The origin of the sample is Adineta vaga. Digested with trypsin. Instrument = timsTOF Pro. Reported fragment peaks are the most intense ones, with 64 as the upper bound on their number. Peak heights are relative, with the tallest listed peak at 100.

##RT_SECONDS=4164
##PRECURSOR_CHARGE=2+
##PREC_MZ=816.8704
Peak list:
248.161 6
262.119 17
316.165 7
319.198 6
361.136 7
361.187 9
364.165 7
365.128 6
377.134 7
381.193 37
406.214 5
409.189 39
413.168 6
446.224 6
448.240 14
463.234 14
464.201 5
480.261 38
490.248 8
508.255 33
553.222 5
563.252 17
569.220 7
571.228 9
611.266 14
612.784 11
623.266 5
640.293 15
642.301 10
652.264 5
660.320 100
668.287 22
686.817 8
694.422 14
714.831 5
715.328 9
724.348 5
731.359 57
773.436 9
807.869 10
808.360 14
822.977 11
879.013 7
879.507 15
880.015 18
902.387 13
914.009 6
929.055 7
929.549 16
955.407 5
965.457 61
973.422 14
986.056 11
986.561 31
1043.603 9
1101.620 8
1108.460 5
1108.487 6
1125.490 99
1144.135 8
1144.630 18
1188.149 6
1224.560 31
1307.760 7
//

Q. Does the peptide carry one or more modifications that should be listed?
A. Yes, specifically carbamidomethylation on C6.

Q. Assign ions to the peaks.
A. 248.161 -> y2, 319.198 -> y3, 448.240 -> y4, 660.320 -> y6, 731.359 -> y7, 965.457 -> y9, 1125.490 -> y10, 563.252 -> y10^2, 1224.560 -> y11, 612.784 -> y11^2, 714.831 -> y13^2, 262.119 -> b3, 409.189 -> b4, 508.255 -> b5, 668.287 -> b6, 902.387 -> b8, 973.422 -> b9, 1108.460 -> y10-NH3, 490.248 -> b5-H2O, 955.407 -> b9-H2O, 381.193 -> a4, 480.261 -> a5, 640.293 -> a6, 807.869 -> prec-H2O^2, 808.360 -> prec-NH3^2, 413.168 -> internal-APDE, 715.328 -> y13^2 isotope

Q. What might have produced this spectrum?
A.
* GFGFVC[Carbamidomethyl]FSAPDEATK | confident

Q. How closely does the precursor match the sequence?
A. m/z (calc) = 816.8718; error = -1.7 ppm.

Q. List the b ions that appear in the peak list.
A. b3, b4, b5, b6, b8 and b9.

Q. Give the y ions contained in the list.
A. y2, y3, y4, y6, y7, y9, y10, y11 and y13.

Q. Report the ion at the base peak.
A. The peak at m/z 660.320 belongs to y6, i.e. the last 6 residues (PDEATK), charge 1+.